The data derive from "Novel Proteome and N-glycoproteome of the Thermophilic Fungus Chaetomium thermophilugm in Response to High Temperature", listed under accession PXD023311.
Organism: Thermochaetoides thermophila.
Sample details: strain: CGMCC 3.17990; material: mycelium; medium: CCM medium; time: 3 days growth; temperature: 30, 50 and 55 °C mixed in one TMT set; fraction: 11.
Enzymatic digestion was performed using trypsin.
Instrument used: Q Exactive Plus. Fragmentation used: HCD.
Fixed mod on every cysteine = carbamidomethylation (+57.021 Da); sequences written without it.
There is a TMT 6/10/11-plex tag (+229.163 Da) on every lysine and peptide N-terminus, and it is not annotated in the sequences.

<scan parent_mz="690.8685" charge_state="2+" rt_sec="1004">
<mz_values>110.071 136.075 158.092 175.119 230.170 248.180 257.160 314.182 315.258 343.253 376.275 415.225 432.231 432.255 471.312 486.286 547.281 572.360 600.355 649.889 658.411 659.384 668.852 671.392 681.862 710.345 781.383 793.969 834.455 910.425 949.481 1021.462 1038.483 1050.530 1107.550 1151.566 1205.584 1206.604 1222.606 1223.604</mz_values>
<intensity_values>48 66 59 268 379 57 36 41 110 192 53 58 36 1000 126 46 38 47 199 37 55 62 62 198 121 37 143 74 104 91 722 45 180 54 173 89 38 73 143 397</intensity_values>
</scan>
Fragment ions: 136.075 immonium Y, 158.092 y1-NH3, 175.119 y1, 230.170 cleaved tag, 257.160 y2-NH3, 314.182 y3-NH3, 315.258 a1, 343.253 b1, 415.225 y4-NH3, 432.255 y4, 471.312 b2, 547.281 y5, 572.360 a3, 600.355 b3, 671.392 b4, 681.862 prec-H2O²⁺, 710.345 y6, 781.383 y7, 834.455 b5, 910.425 y8, 949.481 b6, 1021.462 y9-NH3, 1038.483 y9, 1050.530 b7, 1107.550 b8
Sequence: LQEAYDTGVR [99%]
PTMs: only the fixed ones | Theoretical neutral mass: 1379.7248 Da | Share of listed intensity explained: 78% | Cleavages seen: 9 of 9 | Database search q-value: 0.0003 | Measured neutral mass: 1379.722 Da | Residues whose order the peaks leave open: none